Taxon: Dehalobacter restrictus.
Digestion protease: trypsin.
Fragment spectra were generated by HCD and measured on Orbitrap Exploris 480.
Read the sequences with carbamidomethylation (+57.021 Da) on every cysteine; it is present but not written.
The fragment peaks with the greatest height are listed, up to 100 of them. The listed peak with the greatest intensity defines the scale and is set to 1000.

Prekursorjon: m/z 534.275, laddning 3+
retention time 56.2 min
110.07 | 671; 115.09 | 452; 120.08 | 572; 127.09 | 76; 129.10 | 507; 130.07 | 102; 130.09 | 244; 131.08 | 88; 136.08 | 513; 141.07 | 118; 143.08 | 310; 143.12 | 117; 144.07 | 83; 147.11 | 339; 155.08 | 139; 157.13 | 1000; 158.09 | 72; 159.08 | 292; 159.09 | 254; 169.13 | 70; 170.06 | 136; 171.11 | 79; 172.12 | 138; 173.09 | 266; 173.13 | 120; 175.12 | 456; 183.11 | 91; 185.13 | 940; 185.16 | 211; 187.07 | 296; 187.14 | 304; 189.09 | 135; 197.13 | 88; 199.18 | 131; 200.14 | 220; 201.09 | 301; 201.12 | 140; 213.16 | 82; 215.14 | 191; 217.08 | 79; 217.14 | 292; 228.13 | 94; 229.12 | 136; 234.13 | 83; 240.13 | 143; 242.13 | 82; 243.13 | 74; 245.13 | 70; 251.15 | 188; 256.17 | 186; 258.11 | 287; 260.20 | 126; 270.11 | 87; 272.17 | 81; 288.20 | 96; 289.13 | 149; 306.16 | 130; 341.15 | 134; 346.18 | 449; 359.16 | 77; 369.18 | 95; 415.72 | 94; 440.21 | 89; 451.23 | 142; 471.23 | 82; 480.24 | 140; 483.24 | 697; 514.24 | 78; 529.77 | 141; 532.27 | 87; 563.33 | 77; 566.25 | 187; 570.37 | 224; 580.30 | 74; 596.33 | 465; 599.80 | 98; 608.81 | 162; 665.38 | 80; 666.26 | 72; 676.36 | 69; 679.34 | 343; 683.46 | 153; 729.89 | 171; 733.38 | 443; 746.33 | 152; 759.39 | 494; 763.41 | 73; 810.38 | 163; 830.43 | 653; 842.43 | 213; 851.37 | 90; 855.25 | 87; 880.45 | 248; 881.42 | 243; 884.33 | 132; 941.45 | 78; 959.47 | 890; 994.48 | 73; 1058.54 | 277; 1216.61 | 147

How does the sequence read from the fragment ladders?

The precursor has m/z 534.275 and charge 3+, which gives a neutral mass of 1599.803 Da.

From the C-terminus, the y series, with water plus one proton (19.018) as its origin:
y1 175.12: +156.10 = R
y? 346.18: +171.06 = tentatively G + N, order unknown
y? 483.24: +137.06 = H
y? 596.33: +113.09 = L/I
y? 759.39: +163.06 = Y
y? 830.43: +71.04 = A
y? 959.47: +129.04 = E
y? 1058.54: +99.07 = V
y? 1216.61: +158.07 = tentatively A + S, or G + T, order unknown
How far from the last y ion to MH+? 384.20 = an unresolved gap

b series, read from the N-terminus, starting from a proton (1.007):
b2 185.13: +184.12 = tentatively A + L/I, order unknown
b3 256.17: +71.04 = A
b? 842.43: +586.26 = an unresolved gap

Between the cleavages of b 256.17 and y 1216.61, by the precursor mass: 129.04 = E

Sequence with mass gaps: [184.12]AE[158.07]VEAYLH[171.06]R. Leu and Ile weigh the same, so both are written L.

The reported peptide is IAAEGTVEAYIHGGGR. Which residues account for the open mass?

IA accounts for the 184.12 gap (calc. 184.121).
GT accounts for the 158.07 gap (calc. 158.069).
GGG accounts for the 171.06 gap (calc. 171.064).
Whole peptide: calculated 1599.801 Da, measured 1599.803.

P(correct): 0.99
Identified fragments:
110.07: imm(H)
115.09: AA-CO internal
131.08: GT-CO internal
136.08: imm(Y)
141.07: GT-H2O internal
143.08: AA internal
157.13: a2
158.09: y1-NH3
159.08: GT internal
173.09: AE-CO internal
173.13: TV-CO internal
175.12: y1
183.11: TV-H2O internal
185.13: b2
201.09: AE internal
201.12: TV internal
229.12: VE internal
242.13: y5 2+
251.15: IH internal
256.17: b3
346.18: y4
359.16: AEGT internal
415.72: y8 2+
471.23: y9-H2O 2+
480.24: y9 2+
483.24: y5
529.77: y10 2+
580.30: y11 2+
596.33: y6
599.80: y12-H2O 2+
608.81: y12 2+
759.39: y7
830.43: y8
842.43: b9
941.45: y9-H2O
959.47: y9
1058.54: y10
1216.61: y12
Apparently also in the isolation window: GEAMLDFER (2+, m/z 534.25): b2 187.07, b3 258.11, y3 451.23, y5 679.34, y6 810.38, y7 881.42